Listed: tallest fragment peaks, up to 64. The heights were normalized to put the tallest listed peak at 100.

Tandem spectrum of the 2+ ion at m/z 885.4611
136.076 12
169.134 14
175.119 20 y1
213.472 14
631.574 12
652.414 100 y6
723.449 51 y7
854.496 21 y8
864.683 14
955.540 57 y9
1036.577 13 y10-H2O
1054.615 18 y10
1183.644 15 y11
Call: ASIDAEEVTMAPPALVR - high, 90%
Elemental formula: C76H128N20O26S; Theoretical neutral mass: 1768.9029 Da; Mass error: +2.7 ppm; Share of listed intensity explained: 82%; Bonds covered: 7 of 16; Observed mass: 1768.908 Da; Residues the ladder does not order: A1-E6, P12-V16

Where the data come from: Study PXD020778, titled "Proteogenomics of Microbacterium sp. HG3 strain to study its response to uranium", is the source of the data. In terms of species, the sample is from Microbacterium sp. The study examines the proteome of Microbacterium sp. HG3 exposed to 10 µM uranyl nitrate compared with unexposed control cultures. Samples were taken 30 min, 4 h and 24 h after exposure, and spectra were searched against a protein database derived from the strain's complete genome. Conditions of this sample: strain: HG3. The enzyme used for digestion was trypsin. The instrument was Q Exactive HF.